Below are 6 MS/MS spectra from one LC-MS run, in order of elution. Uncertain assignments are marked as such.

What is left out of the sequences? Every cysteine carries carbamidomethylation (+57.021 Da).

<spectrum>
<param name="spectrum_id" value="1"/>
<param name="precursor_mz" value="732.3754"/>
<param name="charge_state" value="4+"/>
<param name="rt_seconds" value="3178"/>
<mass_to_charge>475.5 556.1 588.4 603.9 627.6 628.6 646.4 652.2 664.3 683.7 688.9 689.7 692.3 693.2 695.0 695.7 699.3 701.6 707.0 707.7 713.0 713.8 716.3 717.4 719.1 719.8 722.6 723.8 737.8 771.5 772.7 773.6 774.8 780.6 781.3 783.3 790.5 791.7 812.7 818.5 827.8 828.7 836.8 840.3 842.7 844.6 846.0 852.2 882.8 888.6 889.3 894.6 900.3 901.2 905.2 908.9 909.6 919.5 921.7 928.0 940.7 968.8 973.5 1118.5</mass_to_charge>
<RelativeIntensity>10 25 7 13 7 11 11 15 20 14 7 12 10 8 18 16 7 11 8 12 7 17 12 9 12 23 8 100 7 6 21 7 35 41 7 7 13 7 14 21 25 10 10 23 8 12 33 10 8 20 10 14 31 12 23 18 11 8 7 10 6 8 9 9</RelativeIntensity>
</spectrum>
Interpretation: QR[Label:13C(6)]QELEEQAHQAQLDHEQQITQVK[Label:13C(6)]
Assignment confidence: 0.80
What each peak is:
mz,ion
628.6,b10++
692.3,b11++
722.6,y6
790.5,b6
836.8,y14++ or y21+++
905.2,y15++
919.5,b7
940.7,y16++
1118.5,b9

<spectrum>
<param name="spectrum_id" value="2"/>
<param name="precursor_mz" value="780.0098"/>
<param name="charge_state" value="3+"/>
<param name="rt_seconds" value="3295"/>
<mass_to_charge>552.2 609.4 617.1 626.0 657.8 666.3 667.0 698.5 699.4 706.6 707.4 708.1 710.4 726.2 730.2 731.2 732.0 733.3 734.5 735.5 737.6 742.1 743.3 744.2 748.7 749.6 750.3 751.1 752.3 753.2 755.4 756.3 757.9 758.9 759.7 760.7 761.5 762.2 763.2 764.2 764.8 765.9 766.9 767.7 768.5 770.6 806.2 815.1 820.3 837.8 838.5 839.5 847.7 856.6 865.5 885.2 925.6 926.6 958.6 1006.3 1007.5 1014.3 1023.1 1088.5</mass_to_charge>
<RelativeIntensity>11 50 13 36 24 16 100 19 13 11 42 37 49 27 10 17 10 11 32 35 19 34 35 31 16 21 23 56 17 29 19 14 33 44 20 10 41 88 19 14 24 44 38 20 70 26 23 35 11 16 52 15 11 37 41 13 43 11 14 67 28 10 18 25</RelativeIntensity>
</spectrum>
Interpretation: AGYNYHGNEPM[Oxidation]YSGATGEELR[Label:13C(6)]
Assignment confidence: 0.90
Next best: AGYNYHGNEP[Oxidation]MYSGATGEELR[Label:13C(6)] [0.10]
These differ only in where the modification sits.
What each peak is under the best match:
mz,ion
609.4,y5
626.0,b11++
667.0,y12++
707.4,b12++
710.4,y6
751.1,b13++
815.1,b15++
838.5,y8
839.5,y8 isotope
865.5,b16++
925.6,y9
926.6,y9 isotope
1023.1,b19++

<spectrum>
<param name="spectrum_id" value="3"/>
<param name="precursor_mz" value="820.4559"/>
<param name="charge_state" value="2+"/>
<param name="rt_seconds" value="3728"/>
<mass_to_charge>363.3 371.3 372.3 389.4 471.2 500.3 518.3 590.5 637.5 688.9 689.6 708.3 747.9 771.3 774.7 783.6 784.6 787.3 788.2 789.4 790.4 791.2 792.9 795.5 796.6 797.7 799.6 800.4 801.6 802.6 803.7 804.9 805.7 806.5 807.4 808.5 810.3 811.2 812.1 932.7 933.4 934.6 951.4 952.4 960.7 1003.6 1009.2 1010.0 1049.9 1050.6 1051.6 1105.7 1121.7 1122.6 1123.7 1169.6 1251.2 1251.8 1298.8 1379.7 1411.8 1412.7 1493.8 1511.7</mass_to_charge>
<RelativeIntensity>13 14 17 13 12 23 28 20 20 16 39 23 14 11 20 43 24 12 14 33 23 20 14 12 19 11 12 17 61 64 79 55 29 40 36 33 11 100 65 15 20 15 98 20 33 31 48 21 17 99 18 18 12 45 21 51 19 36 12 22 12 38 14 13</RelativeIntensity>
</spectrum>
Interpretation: K[Label:13C(6)]VNELVENALEQNK[Label:13C(6)]
Assignment confidence: 0.30
What each peak is:
mz,ion
590.5,b5
637.5,y5
689.6,b6
708.3,y6
800.4,b7-H2O
811.2,parent-H2O++
932.7,b8
951.4,y8
952.4,y8 isotope
1003.6,b9
1050.6,y9
1051.6,y9 isotope

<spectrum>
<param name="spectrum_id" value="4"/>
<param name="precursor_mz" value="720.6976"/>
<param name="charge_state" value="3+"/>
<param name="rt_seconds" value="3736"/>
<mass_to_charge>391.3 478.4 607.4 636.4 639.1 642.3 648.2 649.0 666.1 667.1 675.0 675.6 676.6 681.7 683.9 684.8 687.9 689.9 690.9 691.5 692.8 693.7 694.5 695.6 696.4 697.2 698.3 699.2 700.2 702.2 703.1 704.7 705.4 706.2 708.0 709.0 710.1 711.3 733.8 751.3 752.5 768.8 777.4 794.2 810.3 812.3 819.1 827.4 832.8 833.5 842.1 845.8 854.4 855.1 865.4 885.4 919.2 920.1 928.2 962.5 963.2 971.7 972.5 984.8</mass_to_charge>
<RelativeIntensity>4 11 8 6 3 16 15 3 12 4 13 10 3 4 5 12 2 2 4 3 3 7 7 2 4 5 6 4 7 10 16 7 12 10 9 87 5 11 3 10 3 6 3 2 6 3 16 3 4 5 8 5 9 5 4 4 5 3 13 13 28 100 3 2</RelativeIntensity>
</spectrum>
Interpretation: VLSFACQPEK[Label:13C(6)]ENGSESPLR[Label:13C(6)]
Assignment confidence: 0.40
What each peak is:
mz,ion
391.3,y3
478.4,y4
607.4,y5
694.5,y6
695.6,y6 isotope
705.4,b12++
751.3,y7
865.4,y8

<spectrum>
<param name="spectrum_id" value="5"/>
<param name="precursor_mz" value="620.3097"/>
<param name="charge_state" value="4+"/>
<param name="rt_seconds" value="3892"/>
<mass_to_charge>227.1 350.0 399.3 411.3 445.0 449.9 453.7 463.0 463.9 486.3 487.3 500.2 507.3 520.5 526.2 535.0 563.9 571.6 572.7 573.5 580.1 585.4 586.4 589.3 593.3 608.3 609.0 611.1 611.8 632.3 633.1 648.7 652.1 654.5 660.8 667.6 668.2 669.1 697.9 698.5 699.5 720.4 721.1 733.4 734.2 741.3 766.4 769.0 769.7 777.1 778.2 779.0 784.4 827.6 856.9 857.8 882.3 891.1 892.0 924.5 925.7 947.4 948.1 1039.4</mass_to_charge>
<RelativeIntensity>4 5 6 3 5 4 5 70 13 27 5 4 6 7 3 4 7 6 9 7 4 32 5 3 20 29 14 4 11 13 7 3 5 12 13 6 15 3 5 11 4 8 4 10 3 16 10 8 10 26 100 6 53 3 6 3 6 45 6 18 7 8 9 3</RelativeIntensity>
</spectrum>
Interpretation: TR[Label:13C(6)]GTR[Label:13C(6)]NVGASMPAGAANADSEDWK[Label:2H(4)]
Assignment confidence: 0.30
What each peak is:
mz,ion
463.0,b9++
572.7,b11++
611.8,b12-H2O++
668.2,y5 or y13++
698.5,b6
699.5,b6 isotope
766.4,y6-NH3
777.1,y15++ or b23+++
891.1,y18++
948.1,y19++
1039.4,y9

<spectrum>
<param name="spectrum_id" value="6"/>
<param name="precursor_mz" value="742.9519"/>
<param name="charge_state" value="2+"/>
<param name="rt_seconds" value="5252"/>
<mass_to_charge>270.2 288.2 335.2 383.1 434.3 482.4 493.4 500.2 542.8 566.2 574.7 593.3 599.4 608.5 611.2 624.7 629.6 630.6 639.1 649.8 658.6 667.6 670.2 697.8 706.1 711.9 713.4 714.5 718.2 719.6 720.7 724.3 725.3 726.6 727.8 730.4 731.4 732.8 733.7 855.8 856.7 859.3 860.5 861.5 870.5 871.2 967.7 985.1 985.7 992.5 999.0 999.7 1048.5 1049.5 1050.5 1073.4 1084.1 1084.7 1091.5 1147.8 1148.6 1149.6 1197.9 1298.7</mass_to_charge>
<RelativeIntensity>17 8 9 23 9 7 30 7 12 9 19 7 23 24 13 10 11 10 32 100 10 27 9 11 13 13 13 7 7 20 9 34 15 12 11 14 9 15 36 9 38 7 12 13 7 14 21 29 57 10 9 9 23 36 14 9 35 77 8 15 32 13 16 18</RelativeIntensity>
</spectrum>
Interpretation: SVTIVELEDVLK[Label:13C(6)]K[Label:13C(6)]
Assignment confidence: 0.99
What each peak is:
mz,ion
270.2,b3-H2O
288.2,b3
482.4,b5-H2O
493.4,y8++
500.2,b5
599.4,y10++
649.8,y11++
726.6,y6-NH3
733.7,parent-H2O++
856.7,y7
985.7,y8
1084.7,y9
1197.9,y10
1298.7,y11

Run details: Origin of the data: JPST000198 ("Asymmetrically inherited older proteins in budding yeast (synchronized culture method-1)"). The material is from Saccharomyces cerevisiae. The study looks for older proteins that are asymmetrically kept by budding yeast mother cells during division. Cells were synchronized in G1 with alpha-factor mating pheromone, then grown through one cycle while newly made proteins were labelled with a stable isotope amino acid. Mother and daughter cells were then separated and analysed in three datasets, each split into fractions. Experimental condition: material: daughter cells; treatment: alpha-factor synchronization; time: one cell cycle after G1 release; fraction: fraction 6. Peptides were generated by digestion with trypsin. The measurements were made on LTQ Orbitrap. Fragment tolerance: 0.5 m/z.